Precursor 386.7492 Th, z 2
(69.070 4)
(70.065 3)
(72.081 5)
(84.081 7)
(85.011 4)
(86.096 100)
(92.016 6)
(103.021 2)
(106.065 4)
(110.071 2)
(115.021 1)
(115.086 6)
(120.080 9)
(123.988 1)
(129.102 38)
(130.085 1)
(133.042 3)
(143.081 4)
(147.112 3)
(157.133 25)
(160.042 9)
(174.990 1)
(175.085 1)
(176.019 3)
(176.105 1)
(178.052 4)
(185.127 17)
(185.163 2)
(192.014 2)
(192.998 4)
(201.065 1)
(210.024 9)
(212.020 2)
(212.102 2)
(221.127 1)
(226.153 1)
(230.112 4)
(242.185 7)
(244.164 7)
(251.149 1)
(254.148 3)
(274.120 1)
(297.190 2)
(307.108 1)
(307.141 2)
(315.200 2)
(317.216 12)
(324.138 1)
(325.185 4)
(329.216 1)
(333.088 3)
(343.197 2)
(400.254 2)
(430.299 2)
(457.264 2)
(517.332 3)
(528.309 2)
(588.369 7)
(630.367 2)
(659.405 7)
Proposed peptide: IAASLKGI (very high)
Molecular formula: C35H65N9O10
Theoretical neutral mass: 771.4854 Da
Error: -2.1 ppm
Intensity explained: 58%
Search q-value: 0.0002
Species: Homo sapiens
Stretches of unproven order: K6-I8
Explained peaks:
y3 +KGI	317.22
y4 +L	430.30
y5 +S	517.33
y6 +A	588.37
y7 +A	659.41
b2 +IA	185.13
b4 +AS	343.20
b4-H2O	325.19
a2	157.13
a4	315.20
internal AA-CO	115.09
internal AA	143.08
internal AAS-H2O	212.10
internal AAS	230.11
internal LK	242.19
internal SLK	329.22
internal ASLK	400.25
K-NH3 immonium	84.08
L/I immonium	86.10

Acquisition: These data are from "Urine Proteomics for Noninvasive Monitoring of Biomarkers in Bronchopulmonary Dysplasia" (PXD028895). Sample organism: Homo sapiens. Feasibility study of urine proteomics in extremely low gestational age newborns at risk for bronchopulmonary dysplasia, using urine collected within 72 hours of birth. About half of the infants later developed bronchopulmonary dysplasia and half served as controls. Sample details: material: urine; time: within 72 hours of birth; extract: MStern Blotting tryptic digest. Proteins were proteolysed with trypsin. Instrument = Q Exactive; fragmentation = HCD.